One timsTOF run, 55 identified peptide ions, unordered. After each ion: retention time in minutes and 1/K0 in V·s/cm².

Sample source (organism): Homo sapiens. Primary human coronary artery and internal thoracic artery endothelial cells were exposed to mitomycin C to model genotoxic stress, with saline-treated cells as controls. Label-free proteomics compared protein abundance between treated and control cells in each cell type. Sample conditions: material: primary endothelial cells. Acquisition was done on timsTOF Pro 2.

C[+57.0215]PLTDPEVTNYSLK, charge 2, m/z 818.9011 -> 1/K0 1.081, RT 30.1 min
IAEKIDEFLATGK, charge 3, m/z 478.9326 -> 1/K0 0.760, RT 32.1 min
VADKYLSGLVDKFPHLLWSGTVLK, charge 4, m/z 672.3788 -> 1/K0 0.941, RT 58.3 min
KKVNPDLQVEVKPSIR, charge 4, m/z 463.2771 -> 1/K0 0.837, RT 17.4 min
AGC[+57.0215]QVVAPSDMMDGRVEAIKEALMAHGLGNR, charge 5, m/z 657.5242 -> 1/K0 0.912, RT 52.5 min
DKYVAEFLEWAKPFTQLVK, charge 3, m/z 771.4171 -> 1/K0 0.998, RT 61.6 min
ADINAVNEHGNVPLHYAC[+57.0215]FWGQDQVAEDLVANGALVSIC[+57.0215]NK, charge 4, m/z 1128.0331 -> 1/K0 1.151, RT 56.6 min
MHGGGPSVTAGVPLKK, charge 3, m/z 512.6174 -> 1/K0 0.889, RT 13.9 min
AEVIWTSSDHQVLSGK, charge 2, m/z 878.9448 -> 1/K0 1.112, RT 25.5 min
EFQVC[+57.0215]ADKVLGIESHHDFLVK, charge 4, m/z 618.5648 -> 1/K0 0.859, RT 41.7 min
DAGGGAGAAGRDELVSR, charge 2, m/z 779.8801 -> 1/K0 1.050, RT 10.8 min
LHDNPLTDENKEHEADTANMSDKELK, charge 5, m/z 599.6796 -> 1/K0 0.910, RT 15.0 min
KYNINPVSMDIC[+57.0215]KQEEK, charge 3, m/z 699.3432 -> 1/K0 0.956, RT 22.4 min
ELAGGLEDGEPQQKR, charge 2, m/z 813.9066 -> 1/K0 1.067, RT 12.4 min
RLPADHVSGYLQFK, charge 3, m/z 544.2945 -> 1/K0 0.872, RT 26.6 min
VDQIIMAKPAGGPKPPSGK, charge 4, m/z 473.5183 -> 1/K0 0.870, RT 17.0 min
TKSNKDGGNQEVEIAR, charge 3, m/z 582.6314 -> 1/K0 0.835, RT 7.6 min
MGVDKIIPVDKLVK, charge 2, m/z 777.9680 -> 1/K0 1.115, RT 37.2 min
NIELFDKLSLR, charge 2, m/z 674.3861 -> 1/K0 1.005, RT 45.5 min
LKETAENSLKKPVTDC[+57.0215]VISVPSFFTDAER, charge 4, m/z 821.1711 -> 1/K0 1.069, RT 45.0 min
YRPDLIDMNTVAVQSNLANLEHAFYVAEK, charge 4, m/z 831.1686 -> 1/K0 1.052, RT 60.6 min
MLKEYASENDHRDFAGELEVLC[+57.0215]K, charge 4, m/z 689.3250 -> 1/K0 0.909, RT 32.4 min
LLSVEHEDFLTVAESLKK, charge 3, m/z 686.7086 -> 1/K0 0.963, RT 45.9 min
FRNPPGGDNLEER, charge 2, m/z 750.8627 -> 1/K0 1.012, RT 11.3 min
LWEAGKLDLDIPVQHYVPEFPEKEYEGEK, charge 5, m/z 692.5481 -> 1/K0 0.967, RT 52.4 min
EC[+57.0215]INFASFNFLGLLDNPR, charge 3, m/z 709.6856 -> 1/K0 0.999, RT 63.1 min
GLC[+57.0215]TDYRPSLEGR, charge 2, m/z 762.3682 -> 1/K0 1.067, RT 19.5 min
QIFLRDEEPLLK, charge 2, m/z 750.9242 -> 1/K0 1.062, RT 33.6 min
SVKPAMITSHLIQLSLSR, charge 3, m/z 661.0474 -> 1/K0 0.968, RT 44.3 min
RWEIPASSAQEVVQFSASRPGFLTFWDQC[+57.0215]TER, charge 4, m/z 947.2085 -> 1/K0 1.114, RT 58.7 min
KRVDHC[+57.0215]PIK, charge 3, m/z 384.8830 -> 1/K0 0.726, RT 5.5 min
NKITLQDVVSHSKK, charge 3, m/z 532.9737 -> 1/K0 0.861, RT 14.4 min
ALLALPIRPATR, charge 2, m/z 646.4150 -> 1/K0 1.010, RT 37.7 min
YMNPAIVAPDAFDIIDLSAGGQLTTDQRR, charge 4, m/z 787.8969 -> 1/K0 1.011, RT 60.5 min
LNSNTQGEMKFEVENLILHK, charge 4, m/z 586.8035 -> 1/K0 0.848, RT 43.5 min
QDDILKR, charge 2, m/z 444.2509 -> 1/K0 0.800, RT 9.0 min
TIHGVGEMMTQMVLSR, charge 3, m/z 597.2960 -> 1/K0 0.814, RT 44.2 min
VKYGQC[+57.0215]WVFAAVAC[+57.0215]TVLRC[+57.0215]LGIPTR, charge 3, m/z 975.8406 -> 1/K0 1.174, RT 63.5 min
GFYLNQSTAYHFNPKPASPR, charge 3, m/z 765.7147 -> 1/K0 0.953, RT 27.9 min
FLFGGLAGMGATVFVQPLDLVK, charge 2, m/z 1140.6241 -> 1/K0 1.300, RT 63.9 min
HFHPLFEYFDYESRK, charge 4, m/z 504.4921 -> 1/K0 0.809, RT 36.9 min
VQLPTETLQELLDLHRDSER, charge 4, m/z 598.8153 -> 1/K0 0.837, RT 54.9 min
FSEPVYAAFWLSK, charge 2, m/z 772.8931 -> 1/K0 1.041, RT 56.0 min
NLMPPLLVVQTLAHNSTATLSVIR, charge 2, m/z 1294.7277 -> 1/K0 1.480, RT 62.7 min
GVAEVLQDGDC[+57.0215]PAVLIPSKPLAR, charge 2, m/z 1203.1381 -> 1/K0 1.357, RT 46.7 min
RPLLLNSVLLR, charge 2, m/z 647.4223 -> 1/K0 0.983, RT 41.8 min
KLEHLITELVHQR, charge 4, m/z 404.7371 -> 1/K0 0.772, RT 28.0 min
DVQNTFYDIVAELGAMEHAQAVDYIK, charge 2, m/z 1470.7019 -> 1/K0 1.485, RT 63.5 min
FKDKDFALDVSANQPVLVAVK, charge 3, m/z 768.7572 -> 1/K0 0.950, RT 42.0 min
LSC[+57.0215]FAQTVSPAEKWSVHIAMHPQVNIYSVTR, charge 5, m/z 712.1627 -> 1/K0 1.008, RT 47.9 min
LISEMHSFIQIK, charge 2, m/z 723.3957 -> 1/K0 1.063, RT 37.2 min
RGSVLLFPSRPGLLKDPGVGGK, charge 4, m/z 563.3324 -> 1/K0 0.866, RT 34.3 min
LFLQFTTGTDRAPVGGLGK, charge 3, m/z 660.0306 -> 1/K0 0.891, RT 44.8 min
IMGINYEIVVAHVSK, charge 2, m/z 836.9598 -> 1/K0 1.139, RT 44.6 min
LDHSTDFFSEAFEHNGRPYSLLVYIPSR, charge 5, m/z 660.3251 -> 1/K0 0.941, RT 56.1 min